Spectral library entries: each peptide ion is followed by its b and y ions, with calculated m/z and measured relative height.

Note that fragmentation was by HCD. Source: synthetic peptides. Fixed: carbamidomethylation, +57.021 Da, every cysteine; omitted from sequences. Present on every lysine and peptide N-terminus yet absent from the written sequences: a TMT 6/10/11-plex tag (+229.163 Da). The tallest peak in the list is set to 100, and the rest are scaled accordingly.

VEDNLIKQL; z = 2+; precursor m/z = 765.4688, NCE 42
  260.16 -> I=2 <y(2)>
  329.24 -> I=54 <b(1)>
  458.28 -> I=34 <b(2)>
  573.31 -> I=100 <b(3)>
  617.42 -> I=57 <y(3)>
  635.89 -> I=22 <b(7)(2+)>
  687.35 -> I=81 <b(4)>
  699.92 -> I=6 <b(8)(2+)>
  730.50 -> I=20 <y(4)>
  800.44 -> I=69 <b(5)>
  843.59 -> I=6 <y(5)>
  913.52 -> I=31 <b(6)>
  957.63 -> I=10 <y(6)>
  1072.66 -> I=4 <y(7)>
  1201.70 -> I=6 <y(8)>

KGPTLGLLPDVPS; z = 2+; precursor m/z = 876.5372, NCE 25
  203.10 -> I=19 <y(2)>
  302.17 -> I=2 <y(3)>
  514.25 -> I=15 <y(5)>
  563.37 -> I=6 <b(7)(2+)>
  587.43 -> I=1 <b(1)>
  619.92 -> I=45 <b(8)(2+)>
  627.33 -> I=2 <y(6)>
  668.44 -> I=1 <b(9)(2+)>
  725.96 -> I=49 <b(10)(2+)>
  775.49 -> I=100 <b(11)(2+)>
  824.02 -> I=2 <b(12)(2+)>
  955.63 -> I=1 <b(5)>
  1125.74 -> I=2 <b(7)>
  1238.82 -> I=10 <b(8)>
  1549.97 -> I=2 <b(11)>

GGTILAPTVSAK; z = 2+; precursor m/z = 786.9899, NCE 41
  287.19 -> I=11 <b(1)>
  344.21 -> I=15 <b(2)>
  376.28 -> I=40 <y(1)>
  416.26 -> I=2 <y(6)(2+)>
  445.26 -> I=75 <b(3)>
  447.31 -> I=25 <y(2)>
  534.34 -> I=43 <y(3)>
  558.34 -> I=100 <b(4)>
  633.41 -> I=16 <y(4)>
  671.43 -> I=96 <b(5)>
  734.46 -> I=8 <y(5)>
  742.47 -> I=62 <b(6)>
  831.51 -> I=71 <y(6)>
  902.55 -> I=25 <y(7)>
  940.57 -> I=8 <b(8)>
  1015.63 -> I=10 <y(8)>
  1039.63 -> I=4 <b(9)>
  1126.67 -> I=3 <b(10)>
  1128.72 -> I=3 <y(9)>

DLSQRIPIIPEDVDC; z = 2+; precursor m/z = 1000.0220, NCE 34
  179.05 -> I=19 <y(1)>
  294.08 -> I=29 <y(2)>
  345.20 -> I=34 <b(1)>
  393.14 -> I=2 <y(3)>
  458.28 -> I=10 <b(2)>
  508.17 -> I=3 <y(4)>
  520.31 -> I=15 <b(7)(2+)>
  545.31 -> I=6 <b(3)>
  576.85 -> I=54 <b(8)(2+)>
  633.39 -> I=49 <b(9)(2+)>
  673.37 -> I=5 <b(4)>
  681.92 -> I=6 <b(10)(2+)>
  734.27 -> I=42 <y(6)>
  746.44 -> I=14 <b(11)(2+)>
  803.95 -> I=100 <b(12)(2+)>
  829.47 -> I=17 <b(5)>
  847.35 -> I=5 <y(7)>
  853.49 -> I=9 <b(13)(2+)>
  911.00 -> I=41 <b(14)(2+)>
  942.56 -> I=8 <b(6)>
  1057.49 -> I=3 <y(9)>
  1152.69 -> I=16 <b(8)>
  1265.78 -> I=26 <b(9)>
  1326.67 -> I=1 <y(11)>
  1491.87 -> I=1 <b(11)>
  1541.76 -> I=2 <y(13)>
  1606.90 -> I=6 <b(12)>
  1654.85 -> I=5 <y(14)>

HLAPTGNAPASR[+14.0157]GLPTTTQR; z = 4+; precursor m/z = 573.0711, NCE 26
  240.66 -> I=8 <b(2)(2+)>
  276.18 -> I=18 <b(3)(2+)>
  324.71 -> I=3 <b(4)(2+)>
  352.19 -> I=3 <y(6)(2+)>
  367.23 -> I=11 <b(1)>
  375.23 -> I=5 <b(5)(2+)>
  403.74 -> I=4 <b(6)(2+)>
  433.58 -> I=10 <y(12)(3+)>
  460.76 -> I=18 <b(7)(2+)>
  480.31 -> I=12 <b(2)>
  496.28 -> I=23 <b(8)(2+)>
  505.27 -> I=1 <y(4)>
  551.35 -> I=69 <b(3)>
  580.31 -> I=100 <y(17)(3+)>
  601.34 -> I=3 <y(11)(2+)>
  603.99 -> I=4 <y(18)(3+)>
  649.86 -> I=73 <y(12)(2+)>
  685.38 -> I=10 <y(13)(2+)>
  703.37 -> I=3 <y(6)>
  742.40 -> I=11 <y(14)(2+)>
  749.45 -> I=2 <b(5)>
  770.91 -> I=26 <y(15)(2+)>
  793.95 -> I=2 <b(14)(2+)>
  806.47 -> I=2 <b(6)>
  821.44 -> I=16 <y(16)(2+)>
  869.96 -> I=24 <y(17)(2+)>
  920.52 -> I=1 <b(7)>
  991.55 -> I=2 <b(8)>

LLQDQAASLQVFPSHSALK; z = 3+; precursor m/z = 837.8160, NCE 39
  343.25 -> I=28 <b(1)>
  376.28 -> I=61 <y(1)>
  392.75 -> I=27 <y(5)(2+)>
  436.26 -> I=10 <y(6)(2+)>
  456.34 -> I=30 <b(2)>
  484.79 -> I=31 <y(7)(2+)>
  489.36 -> I=41 <y(2)>
  558.32 -> I=20 <y(8)(2+)>
  560.40 -> I=57 <y(3)>
  584.40 -> I=38 <b(3)>
  647.43 -> I=96 <y(4)>
  699.42 -> I=65 <b(4)>
  784.49 -> I=30 <y(5)>
  827.48 -> I=49 <b(5)>
  871.52 -> I=31 <y(6)>
  898.52 -> I=50 <b(6)>
  968.57 -> I=100 <y(7)>
  969.56 -> I=91 <b(7)>
  1056.59 -> I=46 <b(8)>
  1115.64 -> I=24 <y(8)>
  1169.67 -> I=20 <b(9)>
  1214.71 -> I=11 <y(9)>
  1297.73 -> I=27 <b(10)>
  1342.77 -> I=3 <y(10)>
  1396.80 -> I=10 <b(11)>
  1543.87 -> I=6 <b(12)>

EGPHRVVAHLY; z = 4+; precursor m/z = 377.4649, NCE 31
  182.08 -> I=15 <y(1)>
  269.49 -> I=2 <b(5)(3+)>
  295.17 -> I=3 <y(2)>
  335.53 -> I=2 <b(7)(3+)>
  351.20 -> I=1 <y(6)(2+)>
  359.21 -> I=10 <b(1)>
  403.73 -> I=10 <b(5)(2+)>
  404.90 -> I=2 <b(9)(3+)>
  416.23 -> I=11 <b(2)>
  453.26 -> I=10 <b(6)(2+)>
  497.78 -> I=1 <y(8)(2+)>
  502.80 -> I=53 <b(7)(2+)>
  538.31 -> I=100 <b(8)(2+)>
  606.84 -> I=13 <b(9)(2+)>
  650.35 -> I=2 <b(4)>
  1075.62 -> I=4 <b(8)>

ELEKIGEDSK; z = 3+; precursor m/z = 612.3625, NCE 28
  359.21 -> I=47 <b(1)>
  376.28 -> I=76 <y(1)>
  463.31 -> I=100 <y(2)>
  472.30 -> I=13 <b(2)>
  479.80 -> I=33 <b(4)(2+)>
  536.34 -> I=26 <b(5)(2+)>
  564.86 -> I=11 <b(6)(2+)>
  578.33 -> I=26 <y(3)>
  601.34 -> I=36 <b(3)>
  617.87 -> I=23 <y(7)(2+)>
  629.38 -> I=25 <b(7)(2+)>
  682.40 -> I=14 <y(8)(2+)>
  686.89 -> I=99 <b(8)(2+)>
  707.38 -> I=9 <y(4)>
  738.94 -> I=45 <y(9)(2+)>
  764.40 -> I=69 <y(5)>
  877.48 -> I=28 <y(6)>
  958.60 -> I=5 <b(4)>
  1372.77 -> I=4 <b(8)>

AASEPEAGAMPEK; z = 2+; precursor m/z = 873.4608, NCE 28
  301.21 -> I=18 <b(1)>
  372.24 -> I=21 <b(2)>
  376.28 -> I=28 <y(1)>
  459.28 -> I=16 <b(3)>
  579.80 -> I=4 <y(9)(2+)>
  588.32 -> I=100 <b(4)>
  602.37 -> I=80 <y(3)>
  733.41 -> I=16 <y(4)>
  804.45 -> I=6 <y(5)>
  814.41 -> I=14 <b(6)>
  861.47 -> I=19 <y(6)>
  885.45 -> I=14 <b(7)>
  932.51 -> I=16 <y(7)>
  942.47 -> I=6 <b(8)>
  1013.51 -> I=22 <b(9)>
  1061.55 -> I=5 <y(8)>
  1144.55 -> I=40 <b(10)>
  1158.60 -> I=70 <y(9)>
  1287.65 -> I=6 <y(10)>
  1370.65 -> I=8 <b(12)>
  1374.68 -> I=11 <y(11)>
  1445.71 -> I=5 <y(12)>

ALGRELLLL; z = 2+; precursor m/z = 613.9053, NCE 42
  132.10 -> I=30 <y(1)>
  245.19 -> I=73 <y(2)>
  301.21 -> I=90 <b(1)>
  314.21 -> I=60 <b(4)(2+)>
  378.73 -> I=83 <b(5)(2+)>
  414.29 -> I=48 <b(2)>
  435.27 -> I=85 <b(6)(2+)>
  471.31 -> I=27 <b(3)>
  491.82 -> I=100 <b(7)(2+)>
  548.36 -> I=52 <b(8)(2+)>
  756.46 -> I=10 <b(5)>
  813.52 -> I=30 <y(7)>
  926.60 -> I=38 <y(8)>
  982.62 -> I=25 <b(7)>